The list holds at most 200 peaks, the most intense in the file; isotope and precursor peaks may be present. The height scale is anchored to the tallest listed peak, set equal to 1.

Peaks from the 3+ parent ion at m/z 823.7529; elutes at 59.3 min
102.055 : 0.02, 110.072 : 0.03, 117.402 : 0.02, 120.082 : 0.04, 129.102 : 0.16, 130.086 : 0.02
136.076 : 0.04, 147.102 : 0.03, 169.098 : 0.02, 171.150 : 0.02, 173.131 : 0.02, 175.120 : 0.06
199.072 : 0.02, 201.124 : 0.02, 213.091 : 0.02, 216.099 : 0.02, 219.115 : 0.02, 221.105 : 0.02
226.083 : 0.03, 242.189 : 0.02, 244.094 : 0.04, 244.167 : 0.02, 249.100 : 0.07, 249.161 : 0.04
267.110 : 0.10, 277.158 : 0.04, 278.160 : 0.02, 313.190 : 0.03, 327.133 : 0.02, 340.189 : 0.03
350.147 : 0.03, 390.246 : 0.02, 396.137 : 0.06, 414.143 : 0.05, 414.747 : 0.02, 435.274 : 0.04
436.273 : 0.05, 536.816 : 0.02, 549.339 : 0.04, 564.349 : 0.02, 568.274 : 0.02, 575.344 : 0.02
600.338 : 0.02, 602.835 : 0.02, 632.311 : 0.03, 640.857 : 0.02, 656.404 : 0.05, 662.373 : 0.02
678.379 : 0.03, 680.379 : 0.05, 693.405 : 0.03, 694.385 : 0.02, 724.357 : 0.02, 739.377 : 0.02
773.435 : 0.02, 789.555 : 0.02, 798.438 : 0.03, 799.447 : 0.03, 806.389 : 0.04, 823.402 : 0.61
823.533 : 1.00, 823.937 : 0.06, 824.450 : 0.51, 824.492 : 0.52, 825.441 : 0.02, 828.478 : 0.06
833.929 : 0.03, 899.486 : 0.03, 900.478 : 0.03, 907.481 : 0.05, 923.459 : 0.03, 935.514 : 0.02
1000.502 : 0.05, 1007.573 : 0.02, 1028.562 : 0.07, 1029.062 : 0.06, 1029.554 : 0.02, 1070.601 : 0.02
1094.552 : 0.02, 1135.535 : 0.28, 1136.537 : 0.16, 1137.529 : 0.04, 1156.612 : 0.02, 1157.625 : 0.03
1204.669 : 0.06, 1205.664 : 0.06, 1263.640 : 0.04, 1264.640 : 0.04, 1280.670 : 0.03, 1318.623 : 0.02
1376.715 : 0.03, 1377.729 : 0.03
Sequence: EHM[+15.9949]PIEINLLKPDDDELYLR (confidence 90%)
Mods: oxidation on M3 | Chemical formula: C109H173N27O36S | Theoretical neutral mass: 2468.2257 Da | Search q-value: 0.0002 | Species: Saccharomyces cerevisiae | Measured neutral mass: 2468.237 Da
Ion assignments: 102.055 a1, 110.072 imm. H, 136.076 imm. Y, 175.120 y1, 249.100 b2-H2O, 267.110 b2, 340.189 int(PIE), 350.147 b3-CH4SO, 396.137 b3-H2O, 414.143 b3, 564.349 y4, 568.274 y9 2+, 632.311 y10 2+, 693.405 y5, 923.459 y7, 1028.562 y17 2+, 1029.062 y17 2+ isotope, 1135.535 y9, 1136.537 y9 isotope, 1263.640 y10, 1264.640 y10 isotope, 1376.715 y11, 1377.729 y11 isotope

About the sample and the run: Organism of origin: Saccharomyces cerevisiae. The study screens AMPylated (and phosphorylated) proteins in yeast mitochondria from wild-type cells and cells lacking the SelO-family AMPylase Fmp40. Percoll-purified mitochondria from both strains were analysed label-free, alongside Trx3-myc pull-downs from both backgrounds. A role for Atp16 serine 29 modification in ATP synthase coupling was then tested with point mutants. Sample details: material: mitochondria; genotype: fmp40 deletion; method: Orbitrap Exploris 480, DDA positive mode. Enzymatic digestion was performed using trypsin. Precursor fragmentation: HCD.